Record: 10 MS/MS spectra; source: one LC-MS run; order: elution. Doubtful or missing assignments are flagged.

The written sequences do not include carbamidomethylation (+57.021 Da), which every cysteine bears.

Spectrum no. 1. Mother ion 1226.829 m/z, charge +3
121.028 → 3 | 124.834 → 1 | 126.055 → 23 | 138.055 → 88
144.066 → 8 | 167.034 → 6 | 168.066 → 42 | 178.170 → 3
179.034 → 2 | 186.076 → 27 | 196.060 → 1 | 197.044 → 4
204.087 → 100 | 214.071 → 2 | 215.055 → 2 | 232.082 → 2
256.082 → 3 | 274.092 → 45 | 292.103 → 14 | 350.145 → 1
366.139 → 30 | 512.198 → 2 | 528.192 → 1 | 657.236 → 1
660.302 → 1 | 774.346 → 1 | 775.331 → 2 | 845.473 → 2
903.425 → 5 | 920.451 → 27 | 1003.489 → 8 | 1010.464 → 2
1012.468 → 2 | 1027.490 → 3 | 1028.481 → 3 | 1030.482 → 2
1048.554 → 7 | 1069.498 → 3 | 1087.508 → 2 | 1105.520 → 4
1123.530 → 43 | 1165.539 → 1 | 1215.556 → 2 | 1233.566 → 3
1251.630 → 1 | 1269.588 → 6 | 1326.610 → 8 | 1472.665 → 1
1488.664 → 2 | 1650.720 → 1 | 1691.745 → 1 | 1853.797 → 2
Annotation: {"b6": 660.30, "b7": 774.35, "ox HexNAc fragment": 138.06, "ox HexNAc fragment": 144.07, "ox HexNAc-2H2O": 168.07, "ox HexNAc-H2O": 186.08, "ox HexNAc": 204.09, "ox NeuAc-H2O": 274.09, "ox NeuAc": 292.10, "ox HexHexNAc": 366.14, "ox HexHexNAcFuc": 512.20, "ox Hex2HexNAc": 528.19, "ox HexHexNAcNeuAc": 657.24, "Y0": 920.45, "Y1": 1123.53, "Y1+Fuc": 1269.59, "Y2": 1326.61, "Y2+Fuc": 1472.67, "Y3": 1488.66, "Y4": 1650.72}
Plausible peptides:
1. LSVECANK plus an N-glycan near 2758 Da; its composition is open (strong)
Observed mass: 3677.465 Da

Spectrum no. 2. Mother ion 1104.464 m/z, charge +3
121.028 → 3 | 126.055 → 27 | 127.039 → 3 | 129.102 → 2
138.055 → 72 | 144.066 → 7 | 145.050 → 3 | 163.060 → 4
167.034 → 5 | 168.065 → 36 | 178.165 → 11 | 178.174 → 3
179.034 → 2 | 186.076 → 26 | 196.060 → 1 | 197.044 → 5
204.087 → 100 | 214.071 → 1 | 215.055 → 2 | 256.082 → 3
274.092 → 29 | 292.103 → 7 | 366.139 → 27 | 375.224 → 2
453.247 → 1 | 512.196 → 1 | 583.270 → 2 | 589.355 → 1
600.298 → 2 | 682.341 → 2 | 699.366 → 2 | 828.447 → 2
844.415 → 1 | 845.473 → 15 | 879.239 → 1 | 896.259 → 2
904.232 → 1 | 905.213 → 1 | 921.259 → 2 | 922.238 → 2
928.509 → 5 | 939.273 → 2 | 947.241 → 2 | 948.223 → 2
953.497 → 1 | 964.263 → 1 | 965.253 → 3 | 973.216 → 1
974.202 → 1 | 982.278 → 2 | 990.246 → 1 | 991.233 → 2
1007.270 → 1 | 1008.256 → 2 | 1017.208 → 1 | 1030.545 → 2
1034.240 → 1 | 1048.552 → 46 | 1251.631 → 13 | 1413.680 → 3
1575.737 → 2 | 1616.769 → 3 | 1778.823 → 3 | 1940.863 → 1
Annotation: {"y3": 375.22, "y5": 589.36, "b6": 600.30, "b7": 699.37, "y1-H2O": 129.10, "b5-H2O": 453.25, "b6-NH3": 583.27, "b7-NH3": 682.34, "ox HexNAc fragment": 138.06, "ox HexNAc fragment": 144.07, "ox HexNAc-2H2O": 168.07, "ox HexNAc-H2O": 186.08, "ox HexNAc": 204.09, "ox NeuAc-H2O": 274.09, "ox NeuAc": 292.10, "ox HexHexNAc": 366.14, "ox HexHexNAcFuc": 512.20, "Y0": 845.47, "Y1": 1048.55, "Y2": 1251.63, "Y3": 1413.68, "Y4": 1575.74}
Plausible peptides:
1. AN(HexNAc6Hex5Fuc1NeuAc1)ATIEVK (strong)
Molecular formula: C131H219N17O80; Observed mass: 3310.370 Da

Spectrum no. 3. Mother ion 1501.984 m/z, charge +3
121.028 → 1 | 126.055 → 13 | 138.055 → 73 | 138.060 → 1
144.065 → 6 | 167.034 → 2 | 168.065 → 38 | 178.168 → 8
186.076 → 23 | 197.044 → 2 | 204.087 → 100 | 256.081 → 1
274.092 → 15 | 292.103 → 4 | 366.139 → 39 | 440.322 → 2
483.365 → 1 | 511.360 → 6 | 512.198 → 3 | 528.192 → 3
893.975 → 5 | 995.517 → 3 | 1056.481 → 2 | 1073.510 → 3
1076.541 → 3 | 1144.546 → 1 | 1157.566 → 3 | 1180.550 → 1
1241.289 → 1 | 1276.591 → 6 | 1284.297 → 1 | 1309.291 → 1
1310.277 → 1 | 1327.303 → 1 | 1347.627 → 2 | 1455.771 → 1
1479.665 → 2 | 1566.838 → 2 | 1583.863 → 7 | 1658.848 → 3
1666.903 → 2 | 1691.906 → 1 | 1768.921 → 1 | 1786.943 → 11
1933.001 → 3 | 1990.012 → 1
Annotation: {"y10": 1073.51, "y11": 1144.55, "y14": 1455.77, "b4": 440.32, "b5": 511.36, "y10-NH3": 1056.48, "a5": 483.37, "ox HexNAc fragment": 138.06, "ox HexNAc fragment": 144.07, "ox HexNAc-2H2O": 168.07, "ox HexNAc-H2O": 186.08, "ox HexNAc": 204.09, "ox NeuAc-H2O": 274.09, "ox NeuAc": 292.10, "ox HexHexNAc": 366.14, "ox HexHexNAcFuc": 512.20, "ox Hex2HexNAc": 528.19, "Y1^2": 893.98, "Y2^2": 995.52, "Y3^2": 1076.54, "Y4^2": 1157.57, "Y0": 1583.86, "Y1": 1786.94, "Y1+Fuc": 1933.00, "Y2": 1990.01}
Plausible peptides:
1. KVLVAPPSEEAN(HexNAc6Hex6Fuc1NeuAc2)TTK picked at isotope +1 (strong)
Molecular formula: C181H300N26O104; Observed mass: 4502.930 Da (M+1 peak)

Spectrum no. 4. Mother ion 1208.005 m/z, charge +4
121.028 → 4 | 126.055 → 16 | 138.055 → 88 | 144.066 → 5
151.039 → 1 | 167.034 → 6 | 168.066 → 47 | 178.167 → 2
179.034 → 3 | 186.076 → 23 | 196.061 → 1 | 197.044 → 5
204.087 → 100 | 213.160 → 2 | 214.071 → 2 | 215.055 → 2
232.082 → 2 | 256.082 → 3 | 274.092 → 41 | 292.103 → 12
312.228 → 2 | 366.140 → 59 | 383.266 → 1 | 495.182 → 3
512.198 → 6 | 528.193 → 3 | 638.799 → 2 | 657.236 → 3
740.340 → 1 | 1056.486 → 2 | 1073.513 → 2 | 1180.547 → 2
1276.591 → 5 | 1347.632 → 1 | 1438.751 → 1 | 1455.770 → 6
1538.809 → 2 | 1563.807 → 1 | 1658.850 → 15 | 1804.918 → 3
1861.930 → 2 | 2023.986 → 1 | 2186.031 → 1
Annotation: {"y10": 1073.51, "b2": 213.16, "b3": 312.23, "b4": 383.27, "y10-NH3": 1056.49, "ox HexNAc fragment": 138.06, "ox HexNAc fragment": 144.07, "ox HexNAc-2H2O": 168.07, "ox HexNAc-H2O": 186.08, "ox HexNAc": 204.09, "ox NeuAc-H2O": 274.09, "ox NeuAc": 292.10, "ox HexHexNAc": 366.14, "ox HexHexNAcFuc": 512.20, "ox Hex2HexNAc": 528.19, "ox HexHexNAcNeuAc": 657.24, "Y0": 1455.77, "Y1": 1658.85, "Y1+Fuc": 1804.92, "Y2": 1861.93, "Y3": 2023.99, "Y4": 2186.03}
Plausible peptides:
1. VLVAPPSEEAN(HexNAc6Hex7Fuc1NeuAc3)TTK picked at isotope +1 (strong)
Molecular formula: C192H315N25O116; Observed mass: 4827.991 Da (M+1 peak)

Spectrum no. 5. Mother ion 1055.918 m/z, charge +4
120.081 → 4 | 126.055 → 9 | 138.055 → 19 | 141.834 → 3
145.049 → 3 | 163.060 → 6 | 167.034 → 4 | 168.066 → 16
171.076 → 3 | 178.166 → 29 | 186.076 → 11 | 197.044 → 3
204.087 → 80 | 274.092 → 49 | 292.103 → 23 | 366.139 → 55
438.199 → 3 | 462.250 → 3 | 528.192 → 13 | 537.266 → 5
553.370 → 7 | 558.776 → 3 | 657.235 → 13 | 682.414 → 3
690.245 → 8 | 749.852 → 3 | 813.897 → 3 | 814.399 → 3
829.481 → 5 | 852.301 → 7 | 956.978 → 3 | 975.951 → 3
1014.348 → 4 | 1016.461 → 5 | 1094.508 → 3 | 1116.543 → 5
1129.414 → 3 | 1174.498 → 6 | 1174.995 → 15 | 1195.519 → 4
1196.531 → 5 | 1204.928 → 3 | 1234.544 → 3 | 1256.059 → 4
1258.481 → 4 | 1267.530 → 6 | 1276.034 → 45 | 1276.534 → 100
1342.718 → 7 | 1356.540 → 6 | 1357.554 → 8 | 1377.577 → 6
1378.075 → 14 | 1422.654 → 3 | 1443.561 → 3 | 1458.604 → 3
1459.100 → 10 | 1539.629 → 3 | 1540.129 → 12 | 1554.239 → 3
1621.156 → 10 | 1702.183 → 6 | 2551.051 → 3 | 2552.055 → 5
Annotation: none made
Plausible peptides: unknown
Observed mass: 4219.643 Da

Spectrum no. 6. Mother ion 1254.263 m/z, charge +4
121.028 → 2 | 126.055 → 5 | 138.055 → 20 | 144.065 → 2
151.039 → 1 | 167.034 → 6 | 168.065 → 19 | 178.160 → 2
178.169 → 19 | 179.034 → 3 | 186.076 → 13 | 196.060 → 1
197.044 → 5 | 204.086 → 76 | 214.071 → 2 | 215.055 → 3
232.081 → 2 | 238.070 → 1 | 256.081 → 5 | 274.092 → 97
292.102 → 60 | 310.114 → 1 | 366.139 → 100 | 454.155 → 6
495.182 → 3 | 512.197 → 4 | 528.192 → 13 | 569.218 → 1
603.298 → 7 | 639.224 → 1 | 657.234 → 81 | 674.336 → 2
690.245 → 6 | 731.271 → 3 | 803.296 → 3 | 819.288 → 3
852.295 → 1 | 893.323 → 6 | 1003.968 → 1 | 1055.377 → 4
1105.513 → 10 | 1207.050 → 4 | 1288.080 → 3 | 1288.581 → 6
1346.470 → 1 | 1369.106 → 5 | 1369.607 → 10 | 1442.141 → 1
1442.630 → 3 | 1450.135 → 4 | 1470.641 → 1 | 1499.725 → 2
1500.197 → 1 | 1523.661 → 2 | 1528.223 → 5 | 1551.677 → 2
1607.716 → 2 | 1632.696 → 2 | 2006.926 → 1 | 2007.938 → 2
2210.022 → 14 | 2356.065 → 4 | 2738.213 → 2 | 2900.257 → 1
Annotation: none made
Plausible peptides: no reliable match
Observed mass: 5013.023 Da

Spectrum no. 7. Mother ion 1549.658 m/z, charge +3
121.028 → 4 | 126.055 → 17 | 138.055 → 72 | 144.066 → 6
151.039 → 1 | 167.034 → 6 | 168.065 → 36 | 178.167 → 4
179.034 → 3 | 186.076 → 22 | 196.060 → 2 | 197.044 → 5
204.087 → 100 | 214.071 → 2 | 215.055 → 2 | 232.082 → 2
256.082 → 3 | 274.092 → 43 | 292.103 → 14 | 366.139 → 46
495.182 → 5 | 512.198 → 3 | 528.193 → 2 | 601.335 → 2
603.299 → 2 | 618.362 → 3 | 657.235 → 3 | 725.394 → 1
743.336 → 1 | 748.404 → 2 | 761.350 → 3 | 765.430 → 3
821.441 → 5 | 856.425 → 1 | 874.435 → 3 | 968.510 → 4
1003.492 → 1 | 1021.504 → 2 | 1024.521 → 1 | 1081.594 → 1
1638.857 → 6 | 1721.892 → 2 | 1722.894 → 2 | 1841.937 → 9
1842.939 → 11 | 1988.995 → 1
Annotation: {"y5": 618.36, "y6": 765.43, "b7": 761.35, "b8": 874.44, "b9": 1021.50, "y5-NH3": 601.34, "y6-NH3": 748.40, "b7-H2O": 743.34, "b8-H2O": 856.43, "b9-H2O": 1003.49, "ox HexNAc fragment": 138.06, "ox HexNAc fragment": 144.07, "ox HexNAc-2H2O": 168.07, "ox HexNAc-H2O": 186.08, "ox HexNAc": 204.09, "ox NeuAc-H2O": 274.09, "ox NeuAc": 292.10, "ox HexHexNAc": 366.14, "ox HexHexNAcFuc": 512.20, "ox Hex2HexNAc": 528.19, "ox HexHexNAcNeuAc": 657.24, "Y0": 1638.86, "Y1": 1841.94, "Y1+i": 1842.94}
Plausible peptides:
1. MTQESALIFPFLNK, glycosylated (about 3008 Da of glycan, composition uncertain) (strong)
Observed mass: 4645.952 Da

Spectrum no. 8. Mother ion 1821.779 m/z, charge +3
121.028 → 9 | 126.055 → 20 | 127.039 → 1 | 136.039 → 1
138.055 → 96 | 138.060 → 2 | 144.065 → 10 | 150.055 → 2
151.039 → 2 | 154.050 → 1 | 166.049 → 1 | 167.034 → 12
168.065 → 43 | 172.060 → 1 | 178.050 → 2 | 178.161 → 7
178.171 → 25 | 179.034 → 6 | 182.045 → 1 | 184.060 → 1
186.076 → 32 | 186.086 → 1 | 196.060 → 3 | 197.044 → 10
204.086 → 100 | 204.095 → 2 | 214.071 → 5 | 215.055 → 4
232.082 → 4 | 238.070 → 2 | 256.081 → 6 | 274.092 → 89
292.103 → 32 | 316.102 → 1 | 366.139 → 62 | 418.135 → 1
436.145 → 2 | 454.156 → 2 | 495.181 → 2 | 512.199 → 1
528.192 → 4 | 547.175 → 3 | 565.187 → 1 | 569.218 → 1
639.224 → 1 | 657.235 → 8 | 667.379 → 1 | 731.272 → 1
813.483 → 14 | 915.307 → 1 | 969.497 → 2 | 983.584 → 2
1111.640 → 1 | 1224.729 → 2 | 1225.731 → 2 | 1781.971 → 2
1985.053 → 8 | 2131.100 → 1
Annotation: {"y9": 813.48, "y11": 983.58, "y12": 1111.64, "y13": 1224.73, "b9": 969.50, "ox HexNAc fragment": 138.06, "ox HexNAc fragment": 144.07, "ox HexNAc-2H2O": 168.07, "ox HexNAc-H2O": 186.08, "ox HexNAc": 204.09, "ox NeuAc-H2O": 274.09, "ox NeuAc": 292.10, "ox HexHexNAc": 366.14, "ox HexHexNAcFuc": 512.20, "ox Hex2HexNAc": 528.19, "ox HexHexNAcNeuAc": 657.24, "Y0": 1781.97, "Y1": 1985.05, "Y1+Fuc": 2131.10, "int. QG": 186.09, "y13+i": 1225.73}
Plausible peptides:
1. NNVTEIQGIPGAASGLIK carrying about 3680 Da of N-glycan of unsettled composition, taking the precursor as the M+1 isotope peak (strong)
Observed mass: 5462.315 Da

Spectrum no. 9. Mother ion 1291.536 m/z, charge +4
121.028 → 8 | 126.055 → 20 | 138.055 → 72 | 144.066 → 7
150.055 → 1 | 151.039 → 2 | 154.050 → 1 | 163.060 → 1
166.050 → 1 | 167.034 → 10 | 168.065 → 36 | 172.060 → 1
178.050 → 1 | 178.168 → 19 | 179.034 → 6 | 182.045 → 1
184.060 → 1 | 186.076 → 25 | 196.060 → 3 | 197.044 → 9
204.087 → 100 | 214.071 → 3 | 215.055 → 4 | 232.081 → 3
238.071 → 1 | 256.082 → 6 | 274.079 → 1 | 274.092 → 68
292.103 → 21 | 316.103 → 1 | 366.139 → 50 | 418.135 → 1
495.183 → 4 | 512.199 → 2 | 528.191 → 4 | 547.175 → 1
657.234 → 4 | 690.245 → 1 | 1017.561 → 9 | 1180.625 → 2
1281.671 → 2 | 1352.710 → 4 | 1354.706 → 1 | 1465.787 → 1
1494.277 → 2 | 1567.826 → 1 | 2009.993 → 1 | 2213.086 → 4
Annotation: {"y9": 1017.56, "y10": 1180.63, "y11": 1281.67, "y12": 1352.71, "y13": 1465.79, "ox HexNAc fragment": 138.06, "ox HexNAc fragment": 144.07, "ox HexNAc-2H2O": 168.07, "ox HexNAc-H2O": 186.08, "ox HexNAc": 204.09, "ox NeuAc-H2O": 274.09, "ox NeuAc": 292.10, "ox HexHexNAc": 366.14, "ox HexHexNAcFuc": 512.20, "ox Hex2HexNAc": 528.19, "ox HexHexNAcNeuAc": 657.23, "Y0": 2009.99, "Y1": 2213.09}
Plausible peptides:
1. EENATIATYPEFGVLDLK plus an N-glycan near 3153 Da; its composition is open (strong)
Observed mass: 5162.115 Da

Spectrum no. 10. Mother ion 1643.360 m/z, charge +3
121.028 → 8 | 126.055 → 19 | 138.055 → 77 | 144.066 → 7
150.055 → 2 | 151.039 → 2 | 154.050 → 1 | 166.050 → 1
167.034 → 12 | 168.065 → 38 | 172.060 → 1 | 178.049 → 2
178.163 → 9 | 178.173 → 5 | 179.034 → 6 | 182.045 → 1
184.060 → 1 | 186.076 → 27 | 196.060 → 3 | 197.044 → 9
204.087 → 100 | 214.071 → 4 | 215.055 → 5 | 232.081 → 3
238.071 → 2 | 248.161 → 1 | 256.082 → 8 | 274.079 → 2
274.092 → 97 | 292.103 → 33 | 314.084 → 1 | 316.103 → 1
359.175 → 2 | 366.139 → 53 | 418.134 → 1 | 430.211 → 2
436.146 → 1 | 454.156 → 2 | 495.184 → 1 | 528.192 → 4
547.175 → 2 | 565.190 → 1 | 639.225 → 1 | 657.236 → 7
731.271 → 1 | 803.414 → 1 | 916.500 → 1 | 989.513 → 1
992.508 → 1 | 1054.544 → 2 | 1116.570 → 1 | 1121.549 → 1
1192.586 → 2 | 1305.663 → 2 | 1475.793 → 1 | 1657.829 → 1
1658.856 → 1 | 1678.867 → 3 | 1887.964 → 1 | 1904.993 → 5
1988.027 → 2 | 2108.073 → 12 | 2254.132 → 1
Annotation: {"y2": 248.16, "y8": 989.51, "y12": 1475.79, "b3": 359.18, "b4": 430.21, "b7": 803.41, "b8": 916.50, "b10": 1116.57, "b14": 1657.83, "ox HexNAc fragment": 138.06, "ox HexNAc fragment": 144.07, "ox HexNAc-2H2O": 168.07, "ox HexNAc-H2O": 186.08, "ox HexNAc": 204.09, "ox NeuAc-H2O": 274.09, "ox NeuAc": 292.10, "ox HexHexNAc": 366.14, "ox Hex2HexNAc": 528.19, "ox HexHexNAcNeuAc": 657.24, "Y1^2": 1054.54, "Y0": 1904.99, "Y1": 2108.07}
Plausible peptides:
1. LMNAPLYLAEWQNITK carrying about 3023 Da of N-glycan of unsettled composition (strong)
Observed mass: 4927.058 Da

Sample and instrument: Conditions of this sample: organism: Mus musculus; material: brain; treatment: untreated; extract: C18 desalting, MAX then HILIC glycopeptide enrichment. Protease: trypsin. The peptide ions were fragmented by HCD; the mass spectrometer was Orbitrap Fusion Lumos.